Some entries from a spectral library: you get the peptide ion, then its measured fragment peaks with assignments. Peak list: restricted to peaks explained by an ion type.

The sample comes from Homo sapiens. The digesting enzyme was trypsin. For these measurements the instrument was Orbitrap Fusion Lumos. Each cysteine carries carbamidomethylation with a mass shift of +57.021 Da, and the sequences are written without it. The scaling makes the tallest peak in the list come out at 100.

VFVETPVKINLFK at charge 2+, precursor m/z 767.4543
247.144;100 = b2
958.606;91 = y8
219.149;72 = a2
1059.656;48 = y9
1188.691;36 = y10
129.102;33 = y1-H2O
1287.775;28 = y11
147.113;24 = y1
229.118;21 = internal-VE
762.488;21 = y6
521.312;20 = y4
346.215;20 = b3
201.123;17 = internal-VE-CO
How sure: high

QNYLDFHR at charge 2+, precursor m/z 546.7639
136.075;100 = imm Y
574.272;74 = y4
175.118;71 = y1
850.421;61 = y6
459.247;60 = y3
120.080;58 = imm F
537.760;57 = prec-H2O 2+
687.357;51 = y5
110.071;41 = imm H
391.198;31 = internal-NYL
225.098;23 = b2-H2O
389.144;18 = b3-NH3
243.109;16 = b2
312.180;13 = y2
226.082;12 = b2-NH3
112.087;11 = imm R-NH3
How sure: high